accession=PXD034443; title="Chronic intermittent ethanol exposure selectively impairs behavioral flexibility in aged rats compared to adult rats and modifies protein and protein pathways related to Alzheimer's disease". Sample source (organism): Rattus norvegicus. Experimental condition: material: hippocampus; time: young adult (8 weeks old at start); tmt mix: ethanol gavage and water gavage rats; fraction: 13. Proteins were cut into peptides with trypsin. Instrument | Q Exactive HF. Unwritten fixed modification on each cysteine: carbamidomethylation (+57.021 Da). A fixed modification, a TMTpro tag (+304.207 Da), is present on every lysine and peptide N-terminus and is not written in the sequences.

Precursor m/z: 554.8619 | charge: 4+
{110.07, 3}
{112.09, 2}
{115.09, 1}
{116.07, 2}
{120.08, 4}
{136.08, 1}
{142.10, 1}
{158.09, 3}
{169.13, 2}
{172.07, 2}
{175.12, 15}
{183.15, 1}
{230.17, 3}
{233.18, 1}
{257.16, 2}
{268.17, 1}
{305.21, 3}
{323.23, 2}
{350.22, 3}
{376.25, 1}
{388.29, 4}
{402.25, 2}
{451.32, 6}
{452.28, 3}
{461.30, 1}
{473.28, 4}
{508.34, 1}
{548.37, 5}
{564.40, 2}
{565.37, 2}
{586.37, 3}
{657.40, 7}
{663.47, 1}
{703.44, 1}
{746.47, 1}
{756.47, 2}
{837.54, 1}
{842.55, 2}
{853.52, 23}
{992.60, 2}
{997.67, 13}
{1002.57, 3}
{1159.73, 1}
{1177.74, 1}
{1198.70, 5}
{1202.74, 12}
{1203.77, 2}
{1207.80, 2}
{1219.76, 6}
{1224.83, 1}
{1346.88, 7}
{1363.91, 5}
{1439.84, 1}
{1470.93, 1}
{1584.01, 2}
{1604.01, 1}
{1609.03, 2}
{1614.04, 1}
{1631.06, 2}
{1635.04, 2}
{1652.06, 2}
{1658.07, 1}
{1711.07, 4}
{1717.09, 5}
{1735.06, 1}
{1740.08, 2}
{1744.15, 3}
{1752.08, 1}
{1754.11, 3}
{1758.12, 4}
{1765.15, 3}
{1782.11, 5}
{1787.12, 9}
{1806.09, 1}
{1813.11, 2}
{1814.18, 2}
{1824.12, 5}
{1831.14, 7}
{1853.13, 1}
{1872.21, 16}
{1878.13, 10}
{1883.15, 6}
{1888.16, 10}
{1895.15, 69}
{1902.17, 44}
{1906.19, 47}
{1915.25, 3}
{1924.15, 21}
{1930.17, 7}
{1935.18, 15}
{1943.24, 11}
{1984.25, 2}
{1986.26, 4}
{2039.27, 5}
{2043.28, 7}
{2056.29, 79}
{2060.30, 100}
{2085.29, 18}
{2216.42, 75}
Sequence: FLKPLRPVALAGAVR, high
Mods: only the fixed ones
Theoretical neutral mass: 2215.4178 Da
Precursor mass error: +0.3 ppm
Explained intensity: 29%
Cleavages seen: 13 of 14
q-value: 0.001
Source protein: Hyaluronan and proteoglycan link protein 4 (Hapln4, A0ABK0LGA2)
Protein positions: 384-398
Organism: Rattus norvegicus
Observed mass: 2215.418 Da
Stretches of unproven order: P4-L5
Ions assigned:
| m/z | ion |
|---|---|
| 112.09 | imm R-NH3 |
| 120.08 | imm F |
| 158.09 | y1-NH3 |
| 175.12 | y1 |
| 257.16 | y2-NH3 |
| 305.21 | tag ion |
| 402.25 | y4 |
| 452.28 | b1 |
| 473.28 | y5 |
| 565.37 | b2 |
| 586.37 | y6 |
| 657.40 | y7 |
| 756.47 | y8 |
| 853.52 | y9 |
| 992.60 | y10-NH3 |
| 997.67 | b3 |
| 1202.74 | y12-NH3 |
| 1207.80 | b5 |
| 1219.76 | y12 |
| 1346.88 | b6-NH3 |
| 1363.91 | b6 |
| 1614.04 | b9-NH3 |
| 1631.06 | b9 |
| 1635.04 | y13-NH3 |
| 1652.06 | y13 |
| 1744.15 | b10 |
| 1765.15 | y14 |
| 1872.21 | b12 |
| 1915.25 | a13 |
| 1943.24 | b13 |
| 2216.42 | precursor |